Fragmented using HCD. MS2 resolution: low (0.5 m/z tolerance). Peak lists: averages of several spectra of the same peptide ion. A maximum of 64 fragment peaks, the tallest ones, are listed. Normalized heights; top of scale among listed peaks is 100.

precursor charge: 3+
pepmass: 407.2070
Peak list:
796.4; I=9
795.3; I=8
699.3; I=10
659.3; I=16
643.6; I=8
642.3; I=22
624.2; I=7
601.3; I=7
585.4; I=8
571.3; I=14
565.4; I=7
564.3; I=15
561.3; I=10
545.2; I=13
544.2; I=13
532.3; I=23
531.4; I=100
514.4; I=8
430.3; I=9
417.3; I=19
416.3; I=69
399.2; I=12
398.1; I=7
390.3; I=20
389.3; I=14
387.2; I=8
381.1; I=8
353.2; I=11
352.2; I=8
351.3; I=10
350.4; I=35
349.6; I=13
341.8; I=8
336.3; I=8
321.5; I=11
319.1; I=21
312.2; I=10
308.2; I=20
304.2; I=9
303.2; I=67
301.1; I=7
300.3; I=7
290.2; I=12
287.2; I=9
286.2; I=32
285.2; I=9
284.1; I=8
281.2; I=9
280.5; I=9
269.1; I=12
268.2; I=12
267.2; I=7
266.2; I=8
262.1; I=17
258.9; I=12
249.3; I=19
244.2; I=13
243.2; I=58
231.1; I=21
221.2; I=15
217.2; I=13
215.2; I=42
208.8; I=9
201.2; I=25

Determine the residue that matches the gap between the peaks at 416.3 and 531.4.
For a gap of 115.1, the match is aspartate (D), with residue mass 115.0.

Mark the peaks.
303.2 (y2 +QR); 416.3 (y3 +L); 208.8 (y3^2+); 531.4 (y4 +D); 266.2 (y4^2+); 659.3 (y5 +Q); 243.2 (b2 +LE); 390.3 (b3 +F); 561.3 (b5 +NG); 281.2 (b5^2+); 285.2 (y2-H2O); 286.2 (y2-NH3); 336.3 (b6-H2O^2+); 215.2 (a2); 417.3 (y3 M+1); 532.3 (y4 M+1)

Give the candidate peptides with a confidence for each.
{"LEFNGQDLQR": "99%"}

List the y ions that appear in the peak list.
y2, y3, y4 and y5.

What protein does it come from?
Dipeptide transport ATP-binding protein DppD (dppD, P0AAG0), residues 68 to 77.

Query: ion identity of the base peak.
You are looking at y4 at m/z 531.4, which corresponds to the last 4 residues (DLQR), charge 1+.

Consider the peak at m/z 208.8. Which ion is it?
The identity of the m/z 208.8 peak is y3^2+: the last 3 residues (LQR), charge 2+.